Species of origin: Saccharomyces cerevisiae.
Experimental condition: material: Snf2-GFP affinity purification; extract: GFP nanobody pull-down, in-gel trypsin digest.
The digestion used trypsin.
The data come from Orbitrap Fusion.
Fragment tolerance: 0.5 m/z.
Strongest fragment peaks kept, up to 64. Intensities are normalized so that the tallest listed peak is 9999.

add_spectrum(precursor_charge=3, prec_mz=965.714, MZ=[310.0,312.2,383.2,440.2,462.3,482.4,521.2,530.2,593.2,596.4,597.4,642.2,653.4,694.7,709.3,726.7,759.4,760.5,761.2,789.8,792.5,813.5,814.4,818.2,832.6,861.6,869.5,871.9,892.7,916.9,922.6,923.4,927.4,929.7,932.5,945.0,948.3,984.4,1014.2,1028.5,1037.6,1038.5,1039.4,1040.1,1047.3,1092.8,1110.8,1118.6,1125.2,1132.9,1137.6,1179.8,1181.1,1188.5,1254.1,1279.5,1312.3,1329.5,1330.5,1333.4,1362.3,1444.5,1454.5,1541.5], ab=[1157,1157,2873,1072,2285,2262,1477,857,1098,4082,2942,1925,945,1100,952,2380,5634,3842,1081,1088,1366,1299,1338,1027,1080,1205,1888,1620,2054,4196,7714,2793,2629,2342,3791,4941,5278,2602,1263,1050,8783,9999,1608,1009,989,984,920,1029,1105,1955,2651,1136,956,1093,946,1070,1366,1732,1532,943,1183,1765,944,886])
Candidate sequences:
#1 M[Oxidation]KDEE[Carbamidomethyl]YDDDDDNSNVDYYNVAHR: 0.40
#2 M[Oxidation]KDE[Carbamidomethyl]EYDDDDDNSNVDYYNVAHR: 0.10
#3 M[Oxidation]KDEEYDDDD[Carbamidomethyl]DNSNVDYYNVAHR: 0.05
Observed mass: 2894.120 Da
Fragment ions for the first candidate:
y2 312.2
y3 383.2
y4 482.4
y5 596.4
y6 759.4
y7 922.6
y8 1037.6
y12++ 726.7
y17++ 1014.2
y19++ 1188.5
y22+++ 916.9
b6 869.5
b7 984.4
b10 1329.5
b11 1444.5
y9-H2O 1118.6
y14-H2O++ 832.6
b13-H2O++ 814.4
y7 13C 923.4
b10 13C 1330.5